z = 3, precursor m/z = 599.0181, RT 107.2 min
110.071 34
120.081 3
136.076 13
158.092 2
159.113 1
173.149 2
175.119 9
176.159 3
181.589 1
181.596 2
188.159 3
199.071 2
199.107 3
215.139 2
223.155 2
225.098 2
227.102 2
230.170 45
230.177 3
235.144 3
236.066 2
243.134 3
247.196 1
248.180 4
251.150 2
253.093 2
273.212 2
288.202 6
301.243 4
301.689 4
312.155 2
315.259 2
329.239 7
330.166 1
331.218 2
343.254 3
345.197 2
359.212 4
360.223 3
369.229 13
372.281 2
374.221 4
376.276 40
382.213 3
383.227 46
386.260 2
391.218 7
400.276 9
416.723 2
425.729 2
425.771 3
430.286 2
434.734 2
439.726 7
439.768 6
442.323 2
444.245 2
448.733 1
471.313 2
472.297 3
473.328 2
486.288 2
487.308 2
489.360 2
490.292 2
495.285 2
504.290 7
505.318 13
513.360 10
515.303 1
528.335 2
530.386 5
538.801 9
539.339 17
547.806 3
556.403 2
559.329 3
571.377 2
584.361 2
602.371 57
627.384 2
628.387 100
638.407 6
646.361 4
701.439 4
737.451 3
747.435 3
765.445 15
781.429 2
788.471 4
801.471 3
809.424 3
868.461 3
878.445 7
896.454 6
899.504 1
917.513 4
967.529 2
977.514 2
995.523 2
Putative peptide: (tmt)-VALDHLESVPEK(tmt)
P(correct): 0.99
Close rivals: none close
Mods: a TMT 6/10/11-plex tag on the N-terminus and a TMT 6/10/11-plex tag on K12
Theoretical neutral mass: 1794.0293 Da
Intensity explained: 68%
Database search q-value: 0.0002
Neutral mass: 1794.032 Da
Ions assigned:
110.071  H immonium
199.107  internal PE-CO
215.139  internal LE-CO
223.155  internal HL-CO
225.098  internal DH-CO
227.102  internal PE
230.170  whole tag
243.134  internal LE
251.150  internal HL
253.093  internal DH
301.243  a1
301.689  y3 2+
312.155  internal LES-H2O
329.239  b1
330.166  internal LES
372.281  a2
374.221  b5-H2O 2+
376.276  y1
383.227  b5 2+
400.276  b2
439.768  b6 2+
487.308  y2-H2O
495.285  b7-H2O 2+
504.290  b7 2+
505.318  y2
513.360  b3
538.801  b8-H2O 2+
547.806  b8 2+
584.361  y3-H2O
602.371  y3
628.387  b4
701.439  y4
737.451  a5
747.435  b5-H2O
765.445  b5
788.471  y5
899.504  y6-H2O
917.513  y6

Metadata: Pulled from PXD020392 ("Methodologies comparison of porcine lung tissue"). Organism of origin: Sus scrofa domesticus. The sample: material: lung tissue; tmt mix: control and hydrogen sulfide inhalation lung samples; fraction: fraction 4. Digestion was done with trypsin. The measurements used Orbitrap Fusion Lumos as the mass spectrometer and HCD for fragmentation.